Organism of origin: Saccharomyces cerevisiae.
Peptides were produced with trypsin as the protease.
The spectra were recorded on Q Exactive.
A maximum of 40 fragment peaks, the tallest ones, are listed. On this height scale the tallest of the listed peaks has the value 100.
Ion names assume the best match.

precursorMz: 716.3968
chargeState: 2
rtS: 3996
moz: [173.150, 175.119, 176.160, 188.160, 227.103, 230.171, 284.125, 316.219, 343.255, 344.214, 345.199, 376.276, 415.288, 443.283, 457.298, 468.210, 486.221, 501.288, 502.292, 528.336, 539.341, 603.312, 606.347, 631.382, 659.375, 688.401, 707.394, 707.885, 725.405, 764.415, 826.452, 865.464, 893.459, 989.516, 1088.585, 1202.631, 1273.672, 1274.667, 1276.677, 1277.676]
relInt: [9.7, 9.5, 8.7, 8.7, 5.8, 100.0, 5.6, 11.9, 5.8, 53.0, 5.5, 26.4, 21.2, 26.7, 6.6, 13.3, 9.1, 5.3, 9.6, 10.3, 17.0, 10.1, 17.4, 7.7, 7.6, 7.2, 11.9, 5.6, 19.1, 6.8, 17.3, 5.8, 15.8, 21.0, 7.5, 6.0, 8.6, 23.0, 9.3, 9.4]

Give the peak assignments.
230.171 = whole tag; 344.214 = b1; 443.283 = b2; 376.276 = y1; 415.288 = a2; 989.516 = y6; 725.405 = y4; 606.347 = b3; 826.452 = y5; 539.341 = y2; 893.459 = b6; 707.394 = b4; 316.219 = a1; 1088.585 = y7; 764.415 = b5; 865.464 = a6; 707.885 = prec-NH3 2+

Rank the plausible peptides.
#1 [+229.1629]-NVYTGEYK[+229.1629] - 0.99

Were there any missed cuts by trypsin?
Missed sites: 0.